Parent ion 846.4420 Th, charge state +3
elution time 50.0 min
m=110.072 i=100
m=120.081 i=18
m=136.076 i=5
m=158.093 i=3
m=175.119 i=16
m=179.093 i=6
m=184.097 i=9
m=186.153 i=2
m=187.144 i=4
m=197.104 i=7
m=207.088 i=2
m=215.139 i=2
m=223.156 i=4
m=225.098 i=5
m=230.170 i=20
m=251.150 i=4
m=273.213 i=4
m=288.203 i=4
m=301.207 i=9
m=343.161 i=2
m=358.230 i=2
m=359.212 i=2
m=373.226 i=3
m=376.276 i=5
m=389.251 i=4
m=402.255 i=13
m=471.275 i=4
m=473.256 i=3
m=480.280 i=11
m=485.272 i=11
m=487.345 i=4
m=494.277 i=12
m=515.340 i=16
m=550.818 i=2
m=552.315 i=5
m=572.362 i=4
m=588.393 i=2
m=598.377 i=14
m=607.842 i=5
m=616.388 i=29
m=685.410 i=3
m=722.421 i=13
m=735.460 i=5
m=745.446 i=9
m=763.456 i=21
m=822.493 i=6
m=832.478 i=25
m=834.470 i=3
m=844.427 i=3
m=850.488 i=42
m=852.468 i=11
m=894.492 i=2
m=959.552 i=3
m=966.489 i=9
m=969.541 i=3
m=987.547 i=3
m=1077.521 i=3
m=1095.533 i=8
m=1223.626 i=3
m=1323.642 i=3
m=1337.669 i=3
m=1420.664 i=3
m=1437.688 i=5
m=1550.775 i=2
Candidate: (tmt)-ATLTFSHLNK(succ)EDEGLYTIR 90%
PTMs: a TMT 6/10/11-plex tag on the N-terminus and succinylation on K10 | Elemental formula: C110[13C]4H178N27[15N]O37 | Share of listed intensity explained: 86% | Cleavages seen: 16 of 18 | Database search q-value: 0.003 | Protein match: Myomesin-1 (Myom1, Q62234) | Species: Mus musculus | Stretches of unproven order: D12-E13, G14-L15
Fragment matches:
- H immonium, 110.07
- F immonium, 120.08
- Y immonium, 136.08
- y1-NH3, 158.09
- y1, 175.12
- internal-TL-CO, 187.14
- internal-SH-CO, 197.10
- internal-SH-H2O, 207.09
- internal-TL, 215.14
- internal-HL-CO, 223.16
- internal-SH, 225.10
- tag ion, 230.17
- internal-HL, 251.15
- a1, 273.21
- y2, 288.20
- b1, 301.21
- internal-NK(succ), 343.16
- y3, 389.25
- b2, 402.26
- b7-H2O^2, 485.27
- a3, 487.35
- b7^2, 494.28
- b3, 515.34
- b8^2, 550.82
- y4, 552.32
- a4, 588.39
- b4-H2O, 598.38
- b9^2, 607.84
- b4, 616.39
- y6, 722.42
- a5, 735.46
- b5-H2O, 745.45
- b5, 763.46
- a6, 822.49
- b6-H2O, 832.48
- b6, 850.49
- a7, 959.55
- y8, 966.49
- b7-H2O, 969.54
- b7, 987.55
- y9-H2O, 1077.52
- y9, 1095.53
- y10, 1323.64
- y11-NH3, 1420.66
- y11, 1437.69
- y12, 1550.78

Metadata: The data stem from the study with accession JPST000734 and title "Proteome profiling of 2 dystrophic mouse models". organism=Mus musculus. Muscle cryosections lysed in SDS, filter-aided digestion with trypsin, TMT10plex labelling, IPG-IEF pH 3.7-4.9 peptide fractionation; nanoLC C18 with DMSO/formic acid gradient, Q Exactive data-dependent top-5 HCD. For digestion, trypsin was used. Fragmentation by HCD; spectra measured on Q Exactive.